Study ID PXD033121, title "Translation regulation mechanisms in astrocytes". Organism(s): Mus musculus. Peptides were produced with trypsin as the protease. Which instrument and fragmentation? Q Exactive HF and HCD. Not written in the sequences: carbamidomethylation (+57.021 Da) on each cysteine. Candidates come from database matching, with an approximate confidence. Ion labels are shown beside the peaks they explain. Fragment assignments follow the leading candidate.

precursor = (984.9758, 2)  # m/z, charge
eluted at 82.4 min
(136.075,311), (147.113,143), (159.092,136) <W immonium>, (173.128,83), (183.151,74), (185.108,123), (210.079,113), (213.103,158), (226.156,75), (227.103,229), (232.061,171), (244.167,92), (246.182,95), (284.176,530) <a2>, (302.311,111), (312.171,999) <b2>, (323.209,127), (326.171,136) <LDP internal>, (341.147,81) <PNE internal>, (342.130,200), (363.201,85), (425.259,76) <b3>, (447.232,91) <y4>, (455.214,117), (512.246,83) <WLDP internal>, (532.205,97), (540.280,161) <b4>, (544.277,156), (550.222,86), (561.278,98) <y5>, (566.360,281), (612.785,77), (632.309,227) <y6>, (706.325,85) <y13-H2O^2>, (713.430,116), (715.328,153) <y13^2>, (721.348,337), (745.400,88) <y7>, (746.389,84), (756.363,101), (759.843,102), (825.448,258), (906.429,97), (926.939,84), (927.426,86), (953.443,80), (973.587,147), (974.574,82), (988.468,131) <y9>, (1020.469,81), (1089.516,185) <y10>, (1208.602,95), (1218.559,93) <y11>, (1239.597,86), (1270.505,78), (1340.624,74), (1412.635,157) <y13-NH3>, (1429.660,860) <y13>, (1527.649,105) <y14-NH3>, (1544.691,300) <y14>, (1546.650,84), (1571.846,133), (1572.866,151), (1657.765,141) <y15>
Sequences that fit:
* [Delta:H(2)C(2)]-VWLDPNETNEIANANSR, 85%
* something else, 15%
Calculated mass: 1967.9337 Da; Matched intensity: 48%; Organism: Mus musculus; Neutral mass: 1967.937 Da; Stretches of unproven order: V1-W2, P5-N6, N9-E10, A14-R17